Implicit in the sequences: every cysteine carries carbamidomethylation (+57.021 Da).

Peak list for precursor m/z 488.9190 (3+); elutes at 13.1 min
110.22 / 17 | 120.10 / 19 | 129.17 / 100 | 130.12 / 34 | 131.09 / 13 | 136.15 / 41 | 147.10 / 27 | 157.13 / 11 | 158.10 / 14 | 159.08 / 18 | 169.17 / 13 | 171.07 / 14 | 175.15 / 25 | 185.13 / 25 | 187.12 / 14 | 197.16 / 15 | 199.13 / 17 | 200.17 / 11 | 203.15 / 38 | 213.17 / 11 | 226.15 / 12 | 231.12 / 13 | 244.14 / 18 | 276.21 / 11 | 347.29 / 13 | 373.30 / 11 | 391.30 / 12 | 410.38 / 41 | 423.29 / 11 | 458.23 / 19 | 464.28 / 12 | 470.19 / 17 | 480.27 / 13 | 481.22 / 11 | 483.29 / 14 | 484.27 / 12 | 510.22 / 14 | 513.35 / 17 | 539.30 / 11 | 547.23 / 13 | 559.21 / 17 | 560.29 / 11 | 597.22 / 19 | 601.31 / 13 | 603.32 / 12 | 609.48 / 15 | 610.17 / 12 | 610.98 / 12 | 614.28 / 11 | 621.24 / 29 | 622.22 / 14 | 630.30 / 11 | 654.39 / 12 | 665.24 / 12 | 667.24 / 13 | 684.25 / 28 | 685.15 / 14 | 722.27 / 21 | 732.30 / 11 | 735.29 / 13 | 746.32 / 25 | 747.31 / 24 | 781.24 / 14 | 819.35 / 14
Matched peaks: 175.15 y1, 276.21 y2, 347.29 y3, 510.22 y4, 597.22 y5, 129.17 b2^2, 480.27 b4-H2O, 391.30 y7^2 or b7^2, 684.25 y6 or b6, 781.24 y7 or b7, 136.15 immonium Y
Match: KQLQADPSSYATR
P(correct): 0.99
Lower-ranked matches: -
Modifications: none | Elemental formula: C62H101N19O22 | Calculated mass: 1463.7369 Da | Matched intensity: 25% | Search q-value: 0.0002 | Neutral mass: 1463.735 Da

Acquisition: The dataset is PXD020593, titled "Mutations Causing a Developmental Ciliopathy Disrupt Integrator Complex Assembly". Organisms in this study: Drosophila melanogaster and Homo sapiens. The sample: strain: S2. The digesting enzyme was trypsin. Measurements were performed with Orbitrap Fusion as the instrument. Fragment m/z values are accurate only to about 0.5.